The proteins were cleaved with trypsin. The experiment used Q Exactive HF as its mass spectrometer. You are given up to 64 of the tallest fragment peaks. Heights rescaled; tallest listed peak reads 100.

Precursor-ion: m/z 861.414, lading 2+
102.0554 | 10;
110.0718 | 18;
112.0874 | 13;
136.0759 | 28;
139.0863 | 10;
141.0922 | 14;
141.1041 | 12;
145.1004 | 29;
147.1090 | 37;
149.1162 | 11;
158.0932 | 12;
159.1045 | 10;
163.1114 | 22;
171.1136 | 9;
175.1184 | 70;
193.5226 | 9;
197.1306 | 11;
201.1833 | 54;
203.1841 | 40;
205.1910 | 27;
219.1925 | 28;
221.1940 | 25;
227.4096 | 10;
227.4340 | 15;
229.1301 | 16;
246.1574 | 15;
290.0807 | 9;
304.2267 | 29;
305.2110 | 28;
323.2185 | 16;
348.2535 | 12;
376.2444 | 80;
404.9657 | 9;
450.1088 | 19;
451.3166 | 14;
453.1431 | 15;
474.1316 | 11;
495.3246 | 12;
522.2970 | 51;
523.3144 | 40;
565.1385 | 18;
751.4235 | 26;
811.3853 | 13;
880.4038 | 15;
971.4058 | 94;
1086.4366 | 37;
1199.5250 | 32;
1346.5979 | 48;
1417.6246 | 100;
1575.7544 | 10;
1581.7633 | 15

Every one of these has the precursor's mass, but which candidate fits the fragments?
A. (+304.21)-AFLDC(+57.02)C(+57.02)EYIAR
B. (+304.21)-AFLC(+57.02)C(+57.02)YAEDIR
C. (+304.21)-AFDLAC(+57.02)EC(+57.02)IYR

A
Matched b and y ions by option: 11 for A, 6 for B and 7 for C.

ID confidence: near certain
Interpreted peaks: 175.1184 (y1); 246.1574 (y2); 522.2970 (y4); 811.3853 (y6); 971.4058 (y7); 1086.4366 (y8); 1199.5250 (y9); 1346.5979 (y10); 376.2444 (b1); 523.3144 (b2); 751.4235 (b4); 158.0932 (y1-NH3); 229.1301 (y2-NH3); 348.2535 (a1); 495.3246 (a2); 290.0807 (int(C(+57.02)E)); 450.1088 (int(C(+57.02)C(+57.02)E)); 453.1431 (int(C(+57.02)EY)); 565.1385 (int(DC(+57.02)C(+57.02)E)); 102.0554 (E immonium); 112.0874 (R-NH3 immonium); 136.0759 (Y immonium); 305.2110 (cleaved tag)